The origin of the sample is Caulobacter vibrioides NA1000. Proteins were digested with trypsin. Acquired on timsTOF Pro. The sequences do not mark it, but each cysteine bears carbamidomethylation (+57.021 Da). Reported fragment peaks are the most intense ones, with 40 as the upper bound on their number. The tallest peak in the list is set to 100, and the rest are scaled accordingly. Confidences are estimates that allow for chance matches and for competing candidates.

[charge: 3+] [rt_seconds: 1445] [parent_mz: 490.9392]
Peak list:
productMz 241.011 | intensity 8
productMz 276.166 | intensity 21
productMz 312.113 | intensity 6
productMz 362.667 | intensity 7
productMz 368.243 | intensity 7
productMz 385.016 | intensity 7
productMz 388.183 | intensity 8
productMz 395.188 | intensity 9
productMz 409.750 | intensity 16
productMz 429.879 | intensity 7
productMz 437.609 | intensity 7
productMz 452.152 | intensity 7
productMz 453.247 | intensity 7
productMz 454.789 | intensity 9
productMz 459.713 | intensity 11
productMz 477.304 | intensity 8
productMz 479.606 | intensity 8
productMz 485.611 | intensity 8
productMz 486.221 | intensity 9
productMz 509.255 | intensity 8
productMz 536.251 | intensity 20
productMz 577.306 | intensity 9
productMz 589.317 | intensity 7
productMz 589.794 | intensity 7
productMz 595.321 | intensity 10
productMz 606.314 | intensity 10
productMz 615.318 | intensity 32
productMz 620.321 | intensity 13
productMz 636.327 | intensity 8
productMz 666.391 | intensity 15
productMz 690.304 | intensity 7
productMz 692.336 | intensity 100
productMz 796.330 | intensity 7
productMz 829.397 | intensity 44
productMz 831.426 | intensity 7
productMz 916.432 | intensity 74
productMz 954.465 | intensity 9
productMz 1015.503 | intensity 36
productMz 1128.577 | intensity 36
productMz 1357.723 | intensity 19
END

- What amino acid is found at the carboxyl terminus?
  Arginine, written R.

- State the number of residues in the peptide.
  Its length is 13 residues.

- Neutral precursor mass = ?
  Applying (m/z − 1.00728) × 3 yields 1469.796 Da.

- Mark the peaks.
  y2 (276.166), y3-NH3 (388.183), b8-H2O^2+ (409.750), y12^3+ (453.247), y4 (536.251), b11-H2O^2+ (589.317), y11-H2O^2+ (606.314), y11^2+ (615.318), y6 (692.336), y7 (829.397), y8 (916.432), y9 (1015.503), y10 (1128.577), y12 (1357.723)

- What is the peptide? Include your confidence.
  LKTLVSHGVMETR (very high, 99%)